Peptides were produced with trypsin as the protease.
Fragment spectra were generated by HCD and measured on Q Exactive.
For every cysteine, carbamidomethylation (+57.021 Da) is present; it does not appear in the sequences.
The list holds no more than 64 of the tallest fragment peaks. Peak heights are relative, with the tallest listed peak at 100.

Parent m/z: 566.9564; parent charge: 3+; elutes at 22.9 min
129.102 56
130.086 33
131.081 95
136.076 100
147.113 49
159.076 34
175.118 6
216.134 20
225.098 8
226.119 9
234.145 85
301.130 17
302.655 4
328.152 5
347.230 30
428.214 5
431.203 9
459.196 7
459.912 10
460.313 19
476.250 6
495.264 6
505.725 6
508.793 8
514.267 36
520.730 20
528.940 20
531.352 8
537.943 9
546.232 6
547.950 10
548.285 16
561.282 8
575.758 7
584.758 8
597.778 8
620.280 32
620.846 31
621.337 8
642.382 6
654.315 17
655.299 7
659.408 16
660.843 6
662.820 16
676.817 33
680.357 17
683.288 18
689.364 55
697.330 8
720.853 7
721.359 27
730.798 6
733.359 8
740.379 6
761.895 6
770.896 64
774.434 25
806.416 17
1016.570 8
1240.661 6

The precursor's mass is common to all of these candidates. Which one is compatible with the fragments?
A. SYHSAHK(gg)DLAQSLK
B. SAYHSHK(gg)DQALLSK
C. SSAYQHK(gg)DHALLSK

Answer B: SAYHSHK(gg)DQALLSK. Matched b and y ions: 11 for A, 22 for B and 10 for C.

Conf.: almost certain, 99%
Peak labels:
| m/z | ion |
|---|---|
| 147.11 | y1 |
| 234.15 | y2 |
| 347.23 | y3 |
| 460.31 | y4 |
| 531.35 | y5 |
| 659.41 | y6 |
| 774.43 | y7 |
| 1016.57 | y8 |
| 508.79 | y8^2 |
| 1240.66 | y10 |
| 689.36 | y11^2 |
| 459.91 | y11^3 |
| 770.90 | y12^2 |
| 514.27 | y12^3 |
| 806.42 | y13^2 |
| 537.94 | y13^3 |
| 159.08 | b2 |
| 459.20 | b4 |
| 546.23 | b5 |
| 683.29 | b6 |
| 520.73 | b8^2 |
| 584.76 | b9^2 |
| 620.28 | b10^2 |
| 676.82 | b11^2 |
| 733.36 | b12^2 |
| 129.10 | y1-18 |
| 130.09 | y1-17 |
| 216.13 | y2-18 |
| 642.38 | y6-17 |
| 680.36 | y11-18^2 |
| 761.90 | y12-18^2 |
| 575.76 | b9-18^2 |
| 131.08 | a2 |
| 431.20 | a4 |
| 561.28 | p-17^3 |
| 225.10 | internal HS |
| 301.13 | internal YH |
| 428.21 | internal DQAL |
| 136.08 | immonium Y |